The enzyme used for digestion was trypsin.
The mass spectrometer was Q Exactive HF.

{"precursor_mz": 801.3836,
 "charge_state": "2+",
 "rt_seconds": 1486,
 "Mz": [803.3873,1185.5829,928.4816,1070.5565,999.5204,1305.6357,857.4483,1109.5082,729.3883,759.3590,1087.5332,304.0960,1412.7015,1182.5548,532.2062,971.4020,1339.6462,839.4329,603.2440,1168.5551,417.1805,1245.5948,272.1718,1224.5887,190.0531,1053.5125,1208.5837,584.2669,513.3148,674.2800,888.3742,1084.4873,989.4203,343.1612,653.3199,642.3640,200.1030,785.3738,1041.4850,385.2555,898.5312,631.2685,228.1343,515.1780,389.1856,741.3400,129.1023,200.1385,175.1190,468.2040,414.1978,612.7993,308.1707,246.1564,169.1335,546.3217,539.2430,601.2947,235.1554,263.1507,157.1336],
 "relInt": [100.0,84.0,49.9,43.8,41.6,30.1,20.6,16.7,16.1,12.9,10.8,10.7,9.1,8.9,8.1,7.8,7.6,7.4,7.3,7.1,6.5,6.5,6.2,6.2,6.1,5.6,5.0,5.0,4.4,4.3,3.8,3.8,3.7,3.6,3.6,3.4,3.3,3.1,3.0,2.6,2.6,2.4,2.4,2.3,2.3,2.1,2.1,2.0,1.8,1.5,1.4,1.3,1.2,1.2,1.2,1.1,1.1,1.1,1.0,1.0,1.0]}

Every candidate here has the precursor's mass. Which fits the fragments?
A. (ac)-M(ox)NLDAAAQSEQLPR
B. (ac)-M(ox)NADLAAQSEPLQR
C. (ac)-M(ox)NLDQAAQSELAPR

A, which is (ac)-M(ox)NLDAAAQSEQLPR. Matched b and y ions by option: 17 for A, 12 for B and 9 for C.

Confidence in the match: high
Peak labels:
y1	175.1190
b1	190.0531
internal-AQ	200.1030
internal-NL-CO	200.1385
internal-NL	228.1343
y2	272.1718
b2	304.0960
internal-NLD	343.1612
y3	385.2555
a3	389.1856
internal-NLDA	414.1978
b3	417.1805
y4	513.3148
b4-NH3	515.1780
b4	532.2062
b5-CH4SO	539.2430
b5	603.2440
b6	674.2800
y6	729.3883
y7-H2O	839.4329
y7	857.4483
y8	928.4816
y9	999.5204
y10	1070.5565
y11-NH3	1168.5551
y11	1185.5829
y13	1412.7015